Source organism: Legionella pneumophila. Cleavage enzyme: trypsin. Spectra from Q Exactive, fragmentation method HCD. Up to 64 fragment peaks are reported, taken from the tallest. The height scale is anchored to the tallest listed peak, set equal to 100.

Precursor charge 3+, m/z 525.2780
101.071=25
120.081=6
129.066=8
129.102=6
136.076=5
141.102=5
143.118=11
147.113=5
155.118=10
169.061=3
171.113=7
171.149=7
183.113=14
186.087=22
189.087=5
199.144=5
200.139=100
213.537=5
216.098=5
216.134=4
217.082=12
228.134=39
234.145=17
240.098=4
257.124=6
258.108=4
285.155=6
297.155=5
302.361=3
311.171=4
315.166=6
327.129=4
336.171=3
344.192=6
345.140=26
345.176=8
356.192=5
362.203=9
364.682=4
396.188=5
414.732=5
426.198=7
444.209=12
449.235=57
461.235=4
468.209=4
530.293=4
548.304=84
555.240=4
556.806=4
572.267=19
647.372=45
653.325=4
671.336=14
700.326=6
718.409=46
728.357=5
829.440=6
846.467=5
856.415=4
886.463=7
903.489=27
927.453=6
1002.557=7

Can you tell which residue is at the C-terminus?
Lysine (K).

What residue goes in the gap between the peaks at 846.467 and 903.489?
The spacing comes out at 57.022. That corresponds to glycine (G), residue mass 57.021.

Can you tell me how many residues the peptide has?
15 residues.

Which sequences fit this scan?
* NISEQVGQAVVSQSK (prob. 99%)

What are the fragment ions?
| m/z | ion |
|---|---|
| 101.071 | immonium Q |
| 129.102 | y1-18 |
| 143.118 | int(AV-28) |
| 147.113 | y1 |
| 171.113 | int(AV) |
| 171.149 | int(VV-28) |
| 186.087 | int(GQ) |
| 189.087 | int(SE-28) |
| 199.144 | int(VV) |
| 200.139 | a2 |
| 216.098 | int(SQ) |
| 216.134 | y2-18 |
| 217.082 | int(SE) |
| 228.134 | b2 |
| 234.145 | y2 |
| 240.098 | int(EQ-18) |
| 257.124 | int(GQA) |
| 258.108 | int(EQ) |
| 285.155 | int(QVG) |
| 297.155 | b3-18 |
| 315.166 | b3 |
| 327.129 | int(SEQ-18) |
| 344.192 | y3-18 |
| 345.140 | int(SEQ) |
| 345.176 | y3-17 |
| 356.192 | int(VGQA) |
| 362.203 | y3 |
| 414.732 | y8-18^2 |
| 426.198 | b4-18 |
| 444.209 | b4 |
| 449.235 | y4 |
| 530.293 | y5-18 |
| 548.304 | y5 |
| 555.240 | b5-17 |
| 556.806 | y11-18^2 |
| 572.267 | b5 |
| 647.372 | y6 |
| 653.325 | b6-18 |
| 671.336 | b6 |
| 718.409 | y7 |
| 728.357 | b7 |
| 829.440 | y8-17 |
| 846.467 | y8 |
| 856.415 | b8 |
| 886.463 | y9-17 |
| 903.489 | y9 |
| 927.453 | b9 |
| 1002.557 | y10 |

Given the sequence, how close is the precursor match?
By calculation the m/z is 525.2775, which means an error of +0.9 ppm.

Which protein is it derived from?
SPOR domain-containing protein (O6C86_03200, A0AAP3HC78), residues 362 to 376 (shared; other genes: 3).